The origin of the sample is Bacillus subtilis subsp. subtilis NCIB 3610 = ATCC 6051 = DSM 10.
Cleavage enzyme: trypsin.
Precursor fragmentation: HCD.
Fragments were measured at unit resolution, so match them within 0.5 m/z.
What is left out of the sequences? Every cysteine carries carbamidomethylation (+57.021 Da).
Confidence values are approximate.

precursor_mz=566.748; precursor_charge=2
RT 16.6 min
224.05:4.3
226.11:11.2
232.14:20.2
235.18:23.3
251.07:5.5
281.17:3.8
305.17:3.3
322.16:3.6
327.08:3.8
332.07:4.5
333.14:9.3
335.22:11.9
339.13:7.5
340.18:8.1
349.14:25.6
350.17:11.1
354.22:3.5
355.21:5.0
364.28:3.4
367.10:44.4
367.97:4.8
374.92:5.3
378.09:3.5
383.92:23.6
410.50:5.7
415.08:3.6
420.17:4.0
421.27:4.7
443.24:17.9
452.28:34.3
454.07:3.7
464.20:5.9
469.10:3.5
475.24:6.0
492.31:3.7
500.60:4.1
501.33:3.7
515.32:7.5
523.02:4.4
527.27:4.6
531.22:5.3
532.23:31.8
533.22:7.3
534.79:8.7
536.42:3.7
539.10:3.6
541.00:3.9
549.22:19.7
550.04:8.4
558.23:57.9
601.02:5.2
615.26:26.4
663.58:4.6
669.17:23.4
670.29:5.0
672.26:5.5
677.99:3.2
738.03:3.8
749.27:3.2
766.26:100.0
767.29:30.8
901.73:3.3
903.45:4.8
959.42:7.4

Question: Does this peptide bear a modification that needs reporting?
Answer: No, none.

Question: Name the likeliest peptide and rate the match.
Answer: NDHPHGGGEGR
Conf.: firm
Could also be: none found

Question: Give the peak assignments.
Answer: y2+ at 232.14, y7++ at 335.22, a3+ at 339.13, b3-H2O+ at 349.14, b3+ at 367.10, b3+ M+1 at 367.97, y8++ at 383.92, y9-H2O++ at 443.24, y9++ at 452.28, b4+ at 464.20, y5+ at 475.24, y6+ at 532.23, y6+ M+1 at 533.22, y7+ at 669.17, y7+ M+1 at 670.29, y8-NH3+ at 749.27, y8+ at 766.26, y8+ M+1 at 767.29, y9+ at 903.45